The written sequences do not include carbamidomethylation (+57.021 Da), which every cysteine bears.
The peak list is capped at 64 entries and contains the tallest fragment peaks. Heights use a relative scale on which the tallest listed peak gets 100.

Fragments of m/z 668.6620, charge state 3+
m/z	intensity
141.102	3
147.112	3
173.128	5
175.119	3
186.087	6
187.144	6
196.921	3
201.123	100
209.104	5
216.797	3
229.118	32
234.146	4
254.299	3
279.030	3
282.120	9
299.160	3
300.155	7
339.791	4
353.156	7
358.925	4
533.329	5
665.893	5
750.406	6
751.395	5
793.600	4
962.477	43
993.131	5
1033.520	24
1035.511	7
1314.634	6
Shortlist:
- DLANYLGSHAPDLSMMIR [90%]
Elemental formula: C86H138N24O27S2; Monoisotopic mass: 2002.9605 Da; Mass error: +1.8 ppm; Cleavages seen: 7 of 17; Precursor neutral mass: 2002.964 Da
Ions assigned: 175.12 = y1 | 750.41 = y6 | 962.48 = y8 | 1033.52 = y9 | 1314.63 = y12 | 229.12 = b2 | 300.16 = b3 | 201.12 = a2 | 186.09 = internal-AN | 209.10 = internal-HA | 282.12 = internal-GSH | 353.16 = internal-GSHA

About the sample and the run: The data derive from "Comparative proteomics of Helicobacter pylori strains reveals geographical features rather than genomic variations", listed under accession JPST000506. The sample: organism: Helicobacter pylori. Proteins were proteolysed with trypsin.